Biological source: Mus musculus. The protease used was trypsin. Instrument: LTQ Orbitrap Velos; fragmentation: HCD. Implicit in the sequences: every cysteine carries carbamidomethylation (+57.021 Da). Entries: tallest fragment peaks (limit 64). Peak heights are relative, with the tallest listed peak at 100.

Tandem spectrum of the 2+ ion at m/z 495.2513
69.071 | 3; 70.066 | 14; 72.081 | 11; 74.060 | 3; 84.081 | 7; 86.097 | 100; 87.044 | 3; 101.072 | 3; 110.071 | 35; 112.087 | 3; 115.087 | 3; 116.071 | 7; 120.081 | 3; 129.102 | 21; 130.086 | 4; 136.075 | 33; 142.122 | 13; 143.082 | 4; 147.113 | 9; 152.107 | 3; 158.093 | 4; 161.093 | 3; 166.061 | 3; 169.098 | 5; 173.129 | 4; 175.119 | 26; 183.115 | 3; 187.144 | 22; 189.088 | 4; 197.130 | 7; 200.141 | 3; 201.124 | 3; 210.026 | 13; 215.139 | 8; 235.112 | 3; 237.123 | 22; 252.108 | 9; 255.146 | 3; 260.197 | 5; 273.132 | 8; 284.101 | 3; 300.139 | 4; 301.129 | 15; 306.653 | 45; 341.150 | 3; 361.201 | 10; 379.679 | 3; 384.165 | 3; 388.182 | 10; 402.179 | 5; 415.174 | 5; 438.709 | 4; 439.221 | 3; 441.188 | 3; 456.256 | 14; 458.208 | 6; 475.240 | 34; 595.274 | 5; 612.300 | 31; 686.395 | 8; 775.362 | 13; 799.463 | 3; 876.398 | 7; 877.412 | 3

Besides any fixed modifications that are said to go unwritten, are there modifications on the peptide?
No modification to report.

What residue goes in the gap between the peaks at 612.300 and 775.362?
Gap: 163.062 | Match: tyrosine (Y) | Residue mass: 163.063

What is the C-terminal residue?
Arginine (R).

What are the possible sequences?
- ITYHNWR | high

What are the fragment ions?
74.060 (immonium T) | 86.097 (immonium L/I) | 110.071 (immonium H) | 112.087 (immonium R-NH3) | 136.075 (immonium Y) | 158.093 (y1-NH3) | 175.119 (y1) | 187.144 (a2) | 197.130 (b2-H2O) | 215.139 (b2) | 252.108 (int HN) | 273.132 (int YH-CO) | 301.129 (int YH) | 306.653 (y4²⁺) | 361.201 (y2) | 384.165 (int TYH-H2O) | 388.182 (y5²⁺) | 402.179 (int TYH) | 415.174 (int YHN) | 438.709 (y6²⁺) | 475.240 (y3) | 595.274 (y4-NH3) | 612.300 (y4) | 775.362 (y5)

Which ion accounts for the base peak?
mz=86.097; ion=immonium L/I; description=the immonium ion of leucine or isoleucine

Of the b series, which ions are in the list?
b2.

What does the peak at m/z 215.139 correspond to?
At m/z 215.139: b2, corresponding to the first 2 residues (IT), charge 1+.